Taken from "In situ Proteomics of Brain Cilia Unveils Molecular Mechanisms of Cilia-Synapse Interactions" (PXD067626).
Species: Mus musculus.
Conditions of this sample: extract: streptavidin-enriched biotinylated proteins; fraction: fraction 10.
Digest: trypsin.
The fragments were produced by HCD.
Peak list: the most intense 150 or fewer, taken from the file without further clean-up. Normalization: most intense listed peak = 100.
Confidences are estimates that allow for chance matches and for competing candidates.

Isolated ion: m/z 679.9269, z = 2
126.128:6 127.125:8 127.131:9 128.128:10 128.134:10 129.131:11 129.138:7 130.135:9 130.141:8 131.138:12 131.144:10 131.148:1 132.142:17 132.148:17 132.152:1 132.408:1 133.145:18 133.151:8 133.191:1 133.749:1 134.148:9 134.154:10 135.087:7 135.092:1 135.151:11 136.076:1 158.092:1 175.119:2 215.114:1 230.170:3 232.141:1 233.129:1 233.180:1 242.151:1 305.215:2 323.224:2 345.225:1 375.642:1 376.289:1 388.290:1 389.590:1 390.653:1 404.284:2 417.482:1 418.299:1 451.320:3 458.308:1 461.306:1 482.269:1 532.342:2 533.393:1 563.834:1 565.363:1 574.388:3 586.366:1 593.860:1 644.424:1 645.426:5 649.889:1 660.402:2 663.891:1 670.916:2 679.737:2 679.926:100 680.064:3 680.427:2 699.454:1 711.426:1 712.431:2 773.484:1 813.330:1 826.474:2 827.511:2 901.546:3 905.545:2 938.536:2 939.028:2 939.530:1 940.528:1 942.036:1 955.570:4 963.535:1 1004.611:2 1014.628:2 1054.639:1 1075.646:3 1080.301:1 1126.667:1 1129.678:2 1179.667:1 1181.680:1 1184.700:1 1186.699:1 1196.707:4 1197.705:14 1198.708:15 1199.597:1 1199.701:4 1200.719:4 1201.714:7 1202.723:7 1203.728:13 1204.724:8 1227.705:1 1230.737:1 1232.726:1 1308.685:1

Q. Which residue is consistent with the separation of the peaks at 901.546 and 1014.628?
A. For a gap of 113.082, the match is leucine or isoleucine (L/I), with residue mass 113.084.

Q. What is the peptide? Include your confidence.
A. [TMTpro]-VQQIQLLGR 0.99

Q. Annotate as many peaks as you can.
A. 126.128 reporter ion, 127.125 reporter ion, 127.131 reporter ion, 128.128 reporter ion, 128.134 reporter ion, 129.131 reporter ion, 129.138 reporter ion, 130.135 reporter ion, 130.141 reporter ion, 131.138 reporter ion, 131.144 reporter ion, 131.148 reporter ion, 132.142 reporter ion, 132.148 reporter ion, 132.152 reporter ion, 133.145 reporter ion, 133.151 reporter ion, 134.148 reporter ion, 134.154 reporter ion, 135.151 reporter ion, 158.092 y1-NH3, 175.119 y1, 215.114 y2-NH3, 232.141 y2, 305.215 tag ion, 345.225 y3, 376.289 a1, 404.284 b1, 458.308 y4, 532.342 b2, 586.366 y5, 660.402 b3, 670.916 prec-H2O++, 679.926 prec++, 680.427 prec++ M+1, 699.454 y6, 773.484 b4, 827.511 y7, 901.546 b5, 938.536 y8-NH3, 955.570 y8, 1014.628 b6

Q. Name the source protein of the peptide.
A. Golgi-associated PDZ and coiled-coil motif-containing protein (Gopc, Q8BH60), residues 219 to 227.

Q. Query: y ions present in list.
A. y1, y2, y3, y4, y5, y6, y7 and y8.

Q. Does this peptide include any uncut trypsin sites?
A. Count: 0.

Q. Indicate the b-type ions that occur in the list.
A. b1, b2, b3, b4, b5 and b6.